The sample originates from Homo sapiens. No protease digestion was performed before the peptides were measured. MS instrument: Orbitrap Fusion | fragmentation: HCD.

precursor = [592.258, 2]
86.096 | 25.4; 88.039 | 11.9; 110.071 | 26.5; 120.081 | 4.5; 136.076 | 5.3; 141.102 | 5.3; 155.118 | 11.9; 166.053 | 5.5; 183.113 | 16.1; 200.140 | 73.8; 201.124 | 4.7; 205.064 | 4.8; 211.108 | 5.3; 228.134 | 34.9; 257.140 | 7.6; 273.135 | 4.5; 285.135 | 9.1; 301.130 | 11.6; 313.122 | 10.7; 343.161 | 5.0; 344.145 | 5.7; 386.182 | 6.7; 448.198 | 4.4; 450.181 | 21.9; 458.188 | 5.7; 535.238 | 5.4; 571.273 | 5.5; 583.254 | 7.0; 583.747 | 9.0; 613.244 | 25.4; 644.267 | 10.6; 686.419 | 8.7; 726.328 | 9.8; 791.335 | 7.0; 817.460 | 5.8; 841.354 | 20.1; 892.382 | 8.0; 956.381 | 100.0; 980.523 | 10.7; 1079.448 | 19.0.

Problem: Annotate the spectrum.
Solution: 166.053 is y1 +M[Oxidation]; 313.122 is y2 +F; 450.181 is y3 +H; 613.244 is y4 +Y; 726.328 is y5 +I; 841.354 is y6 +D; 956.381 is y7 +D; 535.238 is y8^2+ +L; 228.134 is b2 +NL; 343.161 is b3 +D; 458.188 is b4 +D; 571.273 is b5 +I; 386.182 is y3-CH4SO; 892.382 is y7-CH4SO; 211.108 is b2-NH3; 200.140 is a2; 583.254 is prec-H2O^2+; 583.747 is prec-NH3^2+; 257.140 is HF-CO internal; 273.135 is YH-CO internal; 285.135 is HF internal; 301.130 is YH internal; 344.145 is LDD internal; 448.198 is YHF internal; 86.096 is imm(L/I); 88.039 is imm(D); 110.071 is imm(H); 120.081 is imm(F); 136.076 is imm(Y)

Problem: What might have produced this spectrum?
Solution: NLDDIYHFM[Oxidation]
P(correct): 99%

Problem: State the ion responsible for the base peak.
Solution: m/z 956.381 is y7: the last 7 residues (DDIYHFM), charge 1+.